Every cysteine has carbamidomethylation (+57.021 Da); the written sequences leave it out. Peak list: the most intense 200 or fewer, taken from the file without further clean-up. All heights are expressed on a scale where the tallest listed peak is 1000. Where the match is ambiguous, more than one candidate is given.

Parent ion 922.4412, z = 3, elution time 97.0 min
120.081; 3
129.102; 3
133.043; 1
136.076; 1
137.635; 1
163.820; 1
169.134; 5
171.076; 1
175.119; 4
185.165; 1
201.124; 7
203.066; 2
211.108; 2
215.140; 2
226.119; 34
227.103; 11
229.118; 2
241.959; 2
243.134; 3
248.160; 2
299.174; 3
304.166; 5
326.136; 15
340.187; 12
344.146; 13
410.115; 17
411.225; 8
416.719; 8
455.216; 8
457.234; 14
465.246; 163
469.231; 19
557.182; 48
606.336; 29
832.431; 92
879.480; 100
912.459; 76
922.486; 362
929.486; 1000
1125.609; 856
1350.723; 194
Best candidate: EVDLPEIEADSGCPQPVPPENGFIR [strong]
Modifications: only the fixed ones
Theoretical neutral mass: 2764.3014 Da
Mass error: +0.1 ppm
Bond coverage: 9 of 24
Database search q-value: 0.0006
Organism: Homo sapiens
Measured neutral mass: 2764.302 Da
Residues whose order the peaks leave open: E1-V2, P5-C13, P14-Q15, P16-V17, P19-E20, N21-I24
Fragment assignments: y1 = 175.119 | y5 = 606.336 | y7 = 832.431 | y7^2+ = 416.719 | y8 = 929.486 | y8^2+ = 465.246 | y10 = 1125.609 | y12 = 1350.723 | b2 = 229.118 | b3 = 344.146 | b4 = 457.234 | y8-17 = 912.459 | b2-18 = 211.108 | b3-18 = 326.136 | a2 = 201.124 | internal-DS = 203.066 | internal-EI-28 = 215.140 | internal-PQ = 226.119 | internal-PE = 227.103 | internal-EI = 243.134 | internal-LPE = 340.187 | internal-DLPE = 455.216 | internal-PEIE = 469.231 | imm. F = 120.081 | imm. C(cam) = 133.043

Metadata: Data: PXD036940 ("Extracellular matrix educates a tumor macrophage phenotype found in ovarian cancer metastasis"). The material is from Homo sapiens. Sample conditions: clinical group: ovarian cancer metastasis; extract: ECM enrichment, urea solubilization, trypsin digest. The digest was prepared with trypsin. Run on Q Exactive.